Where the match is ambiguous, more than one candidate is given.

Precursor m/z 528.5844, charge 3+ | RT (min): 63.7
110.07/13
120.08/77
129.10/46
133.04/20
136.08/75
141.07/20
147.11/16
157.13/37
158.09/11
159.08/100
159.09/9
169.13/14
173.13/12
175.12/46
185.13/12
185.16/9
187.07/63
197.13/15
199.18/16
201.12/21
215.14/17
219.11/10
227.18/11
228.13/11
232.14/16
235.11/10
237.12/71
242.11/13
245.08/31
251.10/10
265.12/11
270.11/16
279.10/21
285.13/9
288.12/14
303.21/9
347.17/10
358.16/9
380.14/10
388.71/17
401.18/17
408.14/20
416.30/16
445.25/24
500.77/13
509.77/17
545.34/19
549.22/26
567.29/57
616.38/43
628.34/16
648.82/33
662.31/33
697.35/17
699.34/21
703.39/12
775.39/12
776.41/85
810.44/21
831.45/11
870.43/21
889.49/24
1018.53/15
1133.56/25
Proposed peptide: DATYDEIC[+57.0215]AEIKR
Assignment confidence: high
Mods: carbamidomethylation on C8
Chemical formula: C66H106N18O25S
Calculated monoisotopic mass: 1582.7297 Da
Matched intensity: 61%
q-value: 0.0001
Stretches of unproven order: D1-A2
Identified fragments:
m/z 159.08: a2
m/z 776.41: y6
m/z 136.08: imm(Y)
m/z 237.12: int(TY-CO)
m/z 187.07: b2
m/z 567.29: y9++
m/z 175.12: y1
m/z 616.38: y5
m/z 648.82: y10++
m/z 245.08: int(DE)
m/z 1133.56: y9
m/z 889.49: y7
m/z 445.25: y7++
m/z 699.34: y11++
m/z 279.10: int(YD)
m/z 408.14: int(YDE)
m/z 133.04: imm(C(cam))
m/z 545.34: y4
m/z 509.77: y8++
m/z 388.71: y6++
m/z 416.30: y3
m/z 270.11: b3-H2O
m/z 1018.53: y8
m/z 288.12: b3
m/z 500.77: y8-H2O++
m/z 265.12: int(TY)
m/z 158.09: y1-NH3
m/z 380.14: int(TYD)
m/z 251.10: int(YD-CO)
m/z 303.21: y2
m/z 358.16: int(DEI)

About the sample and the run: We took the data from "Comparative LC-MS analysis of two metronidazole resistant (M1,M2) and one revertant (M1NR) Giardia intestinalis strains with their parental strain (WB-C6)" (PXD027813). The biological material was derived from Giardia lamblia ATCC 50803. The sample: material: trophozoite cells; medium: TYI-S-33; strain: WB-C6; genotype: parental, metronidazole sensitive. The peptides come from proteins digested with trypsin. Spectra were recorded on Q Exactive Plus using HCD fragmentation.